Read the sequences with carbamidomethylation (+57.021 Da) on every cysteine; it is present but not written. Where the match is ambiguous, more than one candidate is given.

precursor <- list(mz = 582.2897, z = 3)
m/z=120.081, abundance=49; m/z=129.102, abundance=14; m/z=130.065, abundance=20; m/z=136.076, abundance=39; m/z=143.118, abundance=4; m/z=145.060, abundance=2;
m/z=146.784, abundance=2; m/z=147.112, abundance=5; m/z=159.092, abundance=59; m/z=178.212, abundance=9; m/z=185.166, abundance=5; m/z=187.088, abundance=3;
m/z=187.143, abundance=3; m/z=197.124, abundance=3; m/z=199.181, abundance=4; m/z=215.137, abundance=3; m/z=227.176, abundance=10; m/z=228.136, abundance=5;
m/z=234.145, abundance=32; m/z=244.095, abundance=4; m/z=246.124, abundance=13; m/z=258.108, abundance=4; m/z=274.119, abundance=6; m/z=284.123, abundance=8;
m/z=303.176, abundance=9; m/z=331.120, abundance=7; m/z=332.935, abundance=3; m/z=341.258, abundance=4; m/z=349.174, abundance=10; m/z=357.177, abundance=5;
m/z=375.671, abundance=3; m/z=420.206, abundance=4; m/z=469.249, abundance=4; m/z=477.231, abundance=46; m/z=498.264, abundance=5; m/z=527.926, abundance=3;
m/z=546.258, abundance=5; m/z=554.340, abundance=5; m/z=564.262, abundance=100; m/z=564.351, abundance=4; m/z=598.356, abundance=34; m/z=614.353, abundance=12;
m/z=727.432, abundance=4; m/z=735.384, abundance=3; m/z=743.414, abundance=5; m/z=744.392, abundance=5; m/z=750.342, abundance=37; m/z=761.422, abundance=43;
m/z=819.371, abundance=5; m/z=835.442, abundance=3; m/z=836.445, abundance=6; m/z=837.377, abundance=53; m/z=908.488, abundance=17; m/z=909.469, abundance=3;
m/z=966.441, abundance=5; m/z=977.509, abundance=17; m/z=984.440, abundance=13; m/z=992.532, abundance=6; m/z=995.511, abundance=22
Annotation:
y1 +K: 147.112
y2 +S: 234.145
y3 +D: 349.174
y4 +A: 420.206
y5 +G: 477.231
y6 +S: 564.262
y7 +W: 750.342
y7^2: 375.671
y8 +S: 837.377
y9 +F: 984.440
b3 +KLV: 341.258
b5 +QE: 598.356
b6 +Y: 761.422
b7 +F: 908.488
b8 +S: 995.511
b8^2: 498.264
y1-H2O: 129.102
y6-H2O: 546.258
y6-NH3^2: 274.119
y8-H2O: 819.371
y9-H2O: 966.441
b6-H2O: 743.414
b6-NH3: 744.392
b8-H2O: 977.509
int. SG: 145.060
int. VQ: 228.136
int. GAD: 244.095
int. QE: 258.108
int. VQE: 357.177
Imm-F: 120.081
Imm-Y: 136.076
Imm-W: 159.092
Likeliest peptide: KLVQEYFSWSGADSK (firm, 99%)
Modifications: none; Formula: C80H117N19O25; Mass error: +0.3 ppm; Bond coverage: 11 of 14; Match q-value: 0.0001; Protein: Elongation factor 1-gamma (LOC113496222, A0A7E5VSE4)

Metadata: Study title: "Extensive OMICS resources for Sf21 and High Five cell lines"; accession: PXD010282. Organisms in this study: Spodoptera frugiperda and Trichoplusia ni. Experimental condition: strain: High Five; material: cells; extract: tryptic peptides, high pH reversed-phase prefractionated; method: MaxQuant Andromeda peak list, HCD FTMS. Peptides were produced with trypsin as the protease. Fragment peaks have been charge-reduced to 1+ wherever their charge could be determined.